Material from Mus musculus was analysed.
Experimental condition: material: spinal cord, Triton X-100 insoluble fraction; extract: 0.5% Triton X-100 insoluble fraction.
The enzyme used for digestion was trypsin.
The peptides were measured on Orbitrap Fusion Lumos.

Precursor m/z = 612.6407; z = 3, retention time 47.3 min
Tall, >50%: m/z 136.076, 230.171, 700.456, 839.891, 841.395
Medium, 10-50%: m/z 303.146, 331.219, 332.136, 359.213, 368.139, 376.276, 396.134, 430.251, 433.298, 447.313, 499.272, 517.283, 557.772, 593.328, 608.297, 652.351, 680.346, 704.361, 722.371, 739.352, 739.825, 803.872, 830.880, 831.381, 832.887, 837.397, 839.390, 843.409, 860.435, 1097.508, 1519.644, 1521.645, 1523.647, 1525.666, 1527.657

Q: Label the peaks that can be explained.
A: y_1 376.276 | y_2 433.298 | y_3 593.328 | y_4 722.371 | y_5 837.397 | y_10²⁺ 739.352 | b_1 359.213 | b_2 430.251 | b_3 517.283 | b_4 680.346 | b_5 843.409 | b_7²⁺ 557.772 | y_4-H2O 704.361 | b_3-H2O 499.272 | b_7-NH3 1097.508 | a_1 331.219 | a_4 652.351 | Y immonium 136.076 | intact tag 230.171

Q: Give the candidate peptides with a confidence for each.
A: (+229.16)-EASYYRDEC(+57.02)GK(+229.16)
Reliability: almost certain
Not ruled out: none found

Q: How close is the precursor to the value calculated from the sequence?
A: theoretical_mz=612.6381; error=+4.2 ppm.

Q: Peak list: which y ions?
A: y1, y2, y3, y4, y5 and y10.